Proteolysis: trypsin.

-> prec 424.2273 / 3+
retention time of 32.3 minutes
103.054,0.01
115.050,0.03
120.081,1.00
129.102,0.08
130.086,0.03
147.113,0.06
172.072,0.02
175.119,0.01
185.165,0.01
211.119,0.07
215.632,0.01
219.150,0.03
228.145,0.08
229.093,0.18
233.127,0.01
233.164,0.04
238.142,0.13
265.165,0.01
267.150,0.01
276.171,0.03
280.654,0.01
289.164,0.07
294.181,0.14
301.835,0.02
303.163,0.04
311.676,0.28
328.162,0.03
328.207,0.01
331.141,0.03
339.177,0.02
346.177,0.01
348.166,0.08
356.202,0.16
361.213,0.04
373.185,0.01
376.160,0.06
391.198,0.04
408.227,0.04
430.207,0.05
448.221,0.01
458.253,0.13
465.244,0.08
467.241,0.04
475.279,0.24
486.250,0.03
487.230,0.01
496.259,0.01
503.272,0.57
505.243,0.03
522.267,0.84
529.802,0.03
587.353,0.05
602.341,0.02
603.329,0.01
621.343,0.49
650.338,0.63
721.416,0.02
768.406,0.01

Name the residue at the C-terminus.
That is lysine (K).

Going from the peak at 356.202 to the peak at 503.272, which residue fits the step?
The observed gap, 147.070, agrees with the residue mass of phenylalanine (F), 147.068.

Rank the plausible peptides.
ARQFFVGGNFK - secure

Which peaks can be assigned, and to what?
115.050 is GG internal, 120.081 is immonium F, 129.102 is y1-H2O+, 130.086 is y1-NH3+, 147.113 is y1+, 172.072 is GN internal, 211.119 is b2-NH3+, 228.145 is b2+, 229.093 is GGN internal, 233.127 is y4++, 276.171 is y2-H2O+, 294.181 is y2+, 328.162 is VGGN internal, 328.207 is a3+, 339.177 is b3-NH3+, 356.202 is b3+, 376.160 is GGNF internal, 391.198 is y3-NH3+, 408.227 is y3+, 448.221 is y4-NH3+, 465.244 is y4+, 475.279 is a4+, 486.250 is b4-NH3+, 503.272 is b4+, 505.243 is y5-NH3+, 522.267 is y5+, 621.343 is y6+, 650.338 is b5+, 768.406 is y7+

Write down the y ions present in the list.
y1, y2, y3, y4, y5, y6 and y7.

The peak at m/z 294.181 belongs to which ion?
The ion y2+ accounts for m/z 294.181: the last 2 residues (FK), charge 1+.